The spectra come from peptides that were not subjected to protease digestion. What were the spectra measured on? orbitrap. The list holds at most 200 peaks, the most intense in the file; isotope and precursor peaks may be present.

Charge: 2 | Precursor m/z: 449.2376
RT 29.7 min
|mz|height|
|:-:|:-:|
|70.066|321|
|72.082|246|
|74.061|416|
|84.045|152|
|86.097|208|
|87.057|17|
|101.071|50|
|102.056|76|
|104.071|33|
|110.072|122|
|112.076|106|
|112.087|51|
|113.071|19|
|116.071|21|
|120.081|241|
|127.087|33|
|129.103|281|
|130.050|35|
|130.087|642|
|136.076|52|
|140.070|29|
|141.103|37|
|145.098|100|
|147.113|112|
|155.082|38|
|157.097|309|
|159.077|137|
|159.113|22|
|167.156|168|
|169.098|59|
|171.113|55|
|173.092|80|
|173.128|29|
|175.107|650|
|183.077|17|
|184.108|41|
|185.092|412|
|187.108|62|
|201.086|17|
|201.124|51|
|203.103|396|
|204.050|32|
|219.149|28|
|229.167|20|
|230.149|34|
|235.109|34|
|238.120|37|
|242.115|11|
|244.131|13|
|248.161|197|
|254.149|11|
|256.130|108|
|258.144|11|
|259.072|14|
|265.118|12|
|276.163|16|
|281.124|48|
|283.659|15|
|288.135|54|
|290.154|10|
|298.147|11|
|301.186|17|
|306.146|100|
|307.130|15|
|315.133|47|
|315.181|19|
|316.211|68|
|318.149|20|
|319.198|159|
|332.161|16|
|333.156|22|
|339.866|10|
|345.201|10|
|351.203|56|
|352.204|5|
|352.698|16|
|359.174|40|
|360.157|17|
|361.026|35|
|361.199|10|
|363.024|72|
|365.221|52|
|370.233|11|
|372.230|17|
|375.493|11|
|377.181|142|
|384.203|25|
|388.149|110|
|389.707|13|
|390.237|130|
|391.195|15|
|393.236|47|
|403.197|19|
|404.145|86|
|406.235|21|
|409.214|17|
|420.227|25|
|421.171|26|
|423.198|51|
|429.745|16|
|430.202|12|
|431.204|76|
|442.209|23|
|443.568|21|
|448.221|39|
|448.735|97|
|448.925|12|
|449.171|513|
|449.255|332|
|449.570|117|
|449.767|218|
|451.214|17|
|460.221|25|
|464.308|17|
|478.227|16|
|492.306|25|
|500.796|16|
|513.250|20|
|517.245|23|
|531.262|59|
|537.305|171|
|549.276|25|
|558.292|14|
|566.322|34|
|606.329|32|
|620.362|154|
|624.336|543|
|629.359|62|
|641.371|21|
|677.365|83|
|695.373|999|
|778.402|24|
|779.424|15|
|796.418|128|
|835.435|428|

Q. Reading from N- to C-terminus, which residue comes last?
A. Lysine (K).

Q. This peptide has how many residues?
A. 9 residues in total.

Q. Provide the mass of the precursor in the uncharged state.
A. 896.461 Da, i.e. (m/z − 1.00728) × 2.

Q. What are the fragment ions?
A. 147.113 = y1, 248.161 = y2, 319.198 = y3, 390.237 = y4, 537.305 = y5, 624.336 = y6, 695.373 = y7, 796.418 = y8, 203.103 = b2, 129.103 = y1-18, 130.087 = y1-17, 230.149 = y2-18, 301.186 = y3-18, 187.108 = y4-17^2, 606.329 = y6-18, 677.365 = y7-18, 389.707 = y8-18^2, 185.092 = b2-18, 256.130 = b3-18, 74.061 = a1, 175.107 = a2, 145.098 = int. TA-28, 155.082 = int. TA-18, 159.077 = int. AS, 173.092 = int. TA, 235.109 = int. SF, 244.131 = int. AAT, 288.135 = int. ASF-18, 306.146 = int. ASF, 377.181 = int. ASFA, 120.081 = immonium F

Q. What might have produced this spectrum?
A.
#1 TTASFAATK (confidence 0.99)